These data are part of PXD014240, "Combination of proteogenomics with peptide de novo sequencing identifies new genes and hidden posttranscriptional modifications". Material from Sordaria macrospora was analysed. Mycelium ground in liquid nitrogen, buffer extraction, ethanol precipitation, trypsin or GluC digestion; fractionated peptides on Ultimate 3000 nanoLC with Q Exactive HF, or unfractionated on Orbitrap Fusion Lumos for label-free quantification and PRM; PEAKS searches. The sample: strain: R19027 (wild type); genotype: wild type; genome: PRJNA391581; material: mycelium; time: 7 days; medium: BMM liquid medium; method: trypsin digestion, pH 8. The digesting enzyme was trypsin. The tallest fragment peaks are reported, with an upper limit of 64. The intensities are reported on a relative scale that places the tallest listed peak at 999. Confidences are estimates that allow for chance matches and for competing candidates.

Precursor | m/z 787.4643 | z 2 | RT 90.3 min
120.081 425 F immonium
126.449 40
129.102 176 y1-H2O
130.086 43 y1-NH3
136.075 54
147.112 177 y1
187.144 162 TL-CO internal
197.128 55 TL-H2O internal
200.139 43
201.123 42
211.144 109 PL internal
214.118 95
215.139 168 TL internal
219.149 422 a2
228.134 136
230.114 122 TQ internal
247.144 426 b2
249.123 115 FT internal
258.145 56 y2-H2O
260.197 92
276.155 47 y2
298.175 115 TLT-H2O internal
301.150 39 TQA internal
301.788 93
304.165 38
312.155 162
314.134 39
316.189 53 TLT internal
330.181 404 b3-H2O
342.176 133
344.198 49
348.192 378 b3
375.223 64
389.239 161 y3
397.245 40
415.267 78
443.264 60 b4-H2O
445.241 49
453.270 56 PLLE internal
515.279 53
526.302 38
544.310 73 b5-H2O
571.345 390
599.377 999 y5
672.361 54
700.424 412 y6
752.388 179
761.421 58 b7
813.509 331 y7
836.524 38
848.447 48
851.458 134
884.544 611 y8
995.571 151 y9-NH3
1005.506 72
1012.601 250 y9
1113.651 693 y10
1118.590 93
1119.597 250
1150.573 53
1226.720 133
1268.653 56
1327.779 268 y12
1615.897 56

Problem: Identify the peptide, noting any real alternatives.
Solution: VFTLTQALTPLLEK, 0.99

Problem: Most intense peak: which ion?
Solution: The signal at m/z 599.377 corresponds to y5, namely the last 5 residues (PLLEK), charge 1+.

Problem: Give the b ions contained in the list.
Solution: b2, b3 and b7.

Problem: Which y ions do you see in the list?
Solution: y1, y2, y3, y5, y6, y7, y8, y9, y10 and y12.